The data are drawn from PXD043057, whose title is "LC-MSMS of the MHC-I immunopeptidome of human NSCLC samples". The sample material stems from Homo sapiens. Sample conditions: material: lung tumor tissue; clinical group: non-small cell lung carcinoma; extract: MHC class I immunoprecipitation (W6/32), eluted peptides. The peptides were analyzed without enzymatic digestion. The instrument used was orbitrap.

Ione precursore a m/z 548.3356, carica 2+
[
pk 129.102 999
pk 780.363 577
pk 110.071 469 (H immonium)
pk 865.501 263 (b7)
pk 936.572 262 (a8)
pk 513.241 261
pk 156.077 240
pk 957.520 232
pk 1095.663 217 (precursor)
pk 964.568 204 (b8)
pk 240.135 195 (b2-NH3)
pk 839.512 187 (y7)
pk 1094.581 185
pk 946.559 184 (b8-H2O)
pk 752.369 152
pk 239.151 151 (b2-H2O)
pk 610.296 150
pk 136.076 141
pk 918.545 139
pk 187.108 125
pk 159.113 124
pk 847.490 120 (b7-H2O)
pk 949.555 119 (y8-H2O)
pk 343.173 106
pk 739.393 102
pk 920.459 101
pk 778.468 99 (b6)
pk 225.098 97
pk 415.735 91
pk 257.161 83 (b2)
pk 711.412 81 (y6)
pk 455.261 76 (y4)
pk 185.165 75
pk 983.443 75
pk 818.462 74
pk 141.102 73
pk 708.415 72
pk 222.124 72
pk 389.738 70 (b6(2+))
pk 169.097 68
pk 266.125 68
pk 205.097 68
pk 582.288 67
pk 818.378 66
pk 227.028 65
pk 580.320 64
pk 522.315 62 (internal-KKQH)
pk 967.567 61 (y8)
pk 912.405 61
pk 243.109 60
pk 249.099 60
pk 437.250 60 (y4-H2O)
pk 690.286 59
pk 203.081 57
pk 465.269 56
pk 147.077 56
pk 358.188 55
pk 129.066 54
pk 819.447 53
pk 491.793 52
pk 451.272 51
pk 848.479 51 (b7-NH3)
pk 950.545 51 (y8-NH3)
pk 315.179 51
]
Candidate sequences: {"KQKKQHSVL": 0.99}
Formula: C48H86N16O13 | Explained intensity: 36% | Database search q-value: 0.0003 | Protein match: Tumor necrosis factor ligand superfamily member 13 (TNFSF13, O75888) | Taxon: Homo sapiens | Precursor neutral mass: 1094.657 Da | Residues the ladder does not order: K4-Q5